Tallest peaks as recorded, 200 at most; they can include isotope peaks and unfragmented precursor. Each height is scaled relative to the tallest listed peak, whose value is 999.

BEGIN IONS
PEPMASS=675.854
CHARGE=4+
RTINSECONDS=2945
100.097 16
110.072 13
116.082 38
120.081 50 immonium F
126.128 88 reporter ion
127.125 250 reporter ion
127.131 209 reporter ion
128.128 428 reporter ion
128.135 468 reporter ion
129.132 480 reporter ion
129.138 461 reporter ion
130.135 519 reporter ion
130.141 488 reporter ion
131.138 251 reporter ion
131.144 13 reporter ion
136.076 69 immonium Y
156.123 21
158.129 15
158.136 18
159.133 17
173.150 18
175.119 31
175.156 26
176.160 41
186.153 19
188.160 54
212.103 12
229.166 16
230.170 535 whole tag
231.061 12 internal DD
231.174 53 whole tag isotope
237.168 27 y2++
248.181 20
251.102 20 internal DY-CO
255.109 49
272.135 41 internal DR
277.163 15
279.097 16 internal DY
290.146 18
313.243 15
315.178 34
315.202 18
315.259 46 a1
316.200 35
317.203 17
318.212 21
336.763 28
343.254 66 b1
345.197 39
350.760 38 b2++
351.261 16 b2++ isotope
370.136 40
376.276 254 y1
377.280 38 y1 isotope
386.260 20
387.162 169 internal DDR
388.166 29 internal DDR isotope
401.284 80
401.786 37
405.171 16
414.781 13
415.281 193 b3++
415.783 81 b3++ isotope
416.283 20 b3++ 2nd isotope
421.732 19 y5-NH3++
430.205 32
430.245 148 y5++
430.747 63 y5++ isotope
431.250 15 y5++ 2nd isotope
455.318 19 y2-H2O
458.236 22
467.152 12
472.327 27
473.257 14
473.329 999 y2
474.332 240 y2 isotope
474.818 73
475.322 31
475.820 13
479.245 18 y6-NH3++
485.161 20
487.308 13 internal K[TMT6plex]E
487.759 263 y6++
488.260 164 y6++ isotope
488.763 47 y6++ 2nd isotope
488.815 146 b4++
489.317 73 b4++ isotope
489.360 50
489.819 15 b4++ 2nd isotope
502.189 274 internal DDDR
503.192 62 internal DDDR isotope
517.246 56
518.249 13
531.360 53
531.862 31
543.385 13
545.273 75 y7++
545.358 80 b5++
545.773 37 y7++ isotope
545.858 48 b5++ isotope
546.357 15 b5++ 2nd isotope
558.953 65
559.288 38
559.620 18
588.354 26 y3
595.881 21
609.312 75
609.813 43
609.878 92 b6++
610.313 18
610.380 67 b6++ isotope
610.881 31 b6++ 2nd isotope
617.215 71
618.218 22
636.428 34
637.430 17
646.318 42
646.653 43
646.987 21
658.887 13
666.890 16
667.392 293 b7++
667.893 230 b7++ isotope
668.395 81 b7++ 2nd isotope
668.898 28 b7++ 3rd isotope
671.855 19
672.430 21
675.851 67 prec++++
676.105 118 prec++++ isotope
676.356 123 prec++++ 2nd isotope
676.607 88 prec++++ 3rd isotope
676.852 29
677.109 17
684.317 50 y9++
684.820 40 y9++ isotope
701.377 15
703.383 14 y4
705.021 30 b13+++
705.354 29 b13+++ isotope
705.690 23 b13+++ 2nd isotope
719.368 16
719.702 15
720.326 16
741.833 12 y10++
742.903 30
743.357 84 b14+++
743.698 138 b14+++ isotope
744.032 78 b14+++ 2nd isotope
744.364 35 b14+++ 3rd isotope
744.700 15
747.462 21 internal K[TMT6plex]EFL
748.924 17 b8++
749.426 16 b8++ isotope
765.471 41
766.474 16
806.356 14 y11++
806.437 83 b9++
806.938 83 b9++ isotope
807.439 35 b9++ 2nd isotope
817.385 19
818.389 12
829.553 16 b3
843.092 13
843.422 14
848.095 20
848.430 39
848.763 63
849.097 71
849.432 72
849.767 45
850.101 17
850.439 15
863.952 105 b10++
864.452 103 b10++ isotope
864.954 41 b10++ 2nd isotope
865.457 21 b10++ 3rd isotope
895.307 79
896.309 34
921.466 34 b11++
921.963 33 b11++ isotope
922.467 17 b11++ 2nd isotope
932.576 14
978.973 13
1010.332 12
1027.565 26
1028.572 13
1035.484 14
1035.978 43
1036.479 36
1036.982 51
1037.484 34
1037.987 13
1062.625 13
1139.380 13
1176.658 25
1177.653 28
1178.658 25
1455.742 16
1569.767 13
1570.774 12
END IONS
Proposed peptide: [TMT6plex]-LK[TMT6plex]EFLEDYDDDRDDPK[TMT6plex]
Estimated confidence: very strong
Theoretical neutral mass: 2699.3899 Da | Cleavages seen: 15 of 15 | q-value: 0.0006 | Protein match: RNA-binding protein 25 (Rbm25, B2RY56) | Residues: 491-506 | Species: Mus musculus

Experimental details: The sample derives from Mus musculus. The digesting enzyme was trypsin. Note that the data were acquired on Q Exactive with HCD fragmentation.